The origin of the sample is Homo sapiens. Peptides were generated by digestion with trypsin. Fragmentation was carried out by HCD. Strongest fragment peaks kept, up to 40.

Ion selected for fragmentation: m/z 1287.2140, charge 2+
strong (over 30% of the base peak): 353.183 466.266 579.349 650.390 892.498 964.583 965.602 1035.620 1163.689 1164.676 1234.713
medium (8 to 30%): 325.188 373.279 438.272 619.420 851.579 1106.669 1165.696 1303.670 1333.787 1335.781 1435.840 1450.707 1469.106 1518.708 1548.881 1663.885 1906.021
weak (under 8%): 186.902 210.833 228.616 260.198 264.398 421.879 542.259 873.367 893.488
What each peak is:
mz,ion
260.198,y2 +LK
373.279,y3 +I
619.420,y5 +FV
964.583,y8 +PTF
1035.620,y9 +A
1106.669,y10 +A
1163.689,y11 +G
1234.713,y12 +A
1333.787,y13 +V
1548.881,y16 +GGT
1663.885,y17 +D
1906.021,y19 +NQ
353.183,b3-17
466.266,b4-17
579.349,b5-17
650.390,b6-17
892.498,b8-17
Peptide matches: {"QQIILANQDGGTVAGAAPTFFVILK at M+1": "90%"}
PTMs: none; Chemical formula: C118H190N30O34; Share of listed intensity explained: 71%; Bond coverage: 12 of 24; Source protein: MAX gene-associated protein (MGA, Q8IWI9); Location: 5-29; Protein's organism: Homo sapiens; Residues whose order the peaks leave open: Q1-A6, N7-Q8, G10-T12, P18-F20, F21-V22, L24-K25